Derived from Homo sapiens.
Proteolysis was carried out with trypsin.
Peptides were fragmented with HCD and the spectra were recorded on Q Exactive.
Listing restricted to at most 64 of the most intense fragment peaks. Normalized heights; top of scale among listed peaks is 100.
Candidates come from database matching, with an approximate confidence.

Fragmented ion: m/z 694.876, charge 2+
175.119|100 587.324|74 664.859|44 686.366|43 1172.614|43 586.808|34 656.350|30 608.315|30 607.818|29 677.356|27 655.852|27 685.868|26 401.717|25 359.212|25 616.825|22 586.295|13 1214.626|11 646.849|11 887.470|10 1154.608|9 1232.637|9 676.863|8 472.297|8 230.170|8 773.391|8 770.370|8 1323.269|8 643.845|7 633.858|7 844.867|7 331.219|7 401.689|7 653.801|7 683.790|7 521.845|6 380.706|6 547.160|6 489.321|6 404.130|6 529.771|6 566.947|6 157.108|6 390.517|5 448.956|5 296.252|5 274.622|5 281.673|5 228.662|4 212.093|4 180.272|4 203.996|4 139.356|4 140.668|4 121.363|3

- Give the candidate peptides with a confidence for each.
  * (+229.16)-ELDGERERR (confidence 95%)

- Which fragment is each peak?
  m/z 175.119: y1
m/z 331.219: y2
m/z 401.717: y6++
m/z 359.212: b1
m/z 472.297: b2
m/z 587.324: b3
m/z 773.391: b5
m/z 529.771: b7++
m/z 1214.626: b8
m/z 607.818: b8++
m/z 157.108: y1-H2O
m/z 685.868: precursor-H2O++
m/z 686.366: precursor-NH3++
m/z 230.170: intact tag
m/z 608.315: b8++ iso1

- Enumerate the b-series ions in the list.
  b1, b2, b3, b5, b7 and b8.

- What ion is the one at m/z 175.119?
  m/z 175.119 = y1; the last residue (R), charge 1+.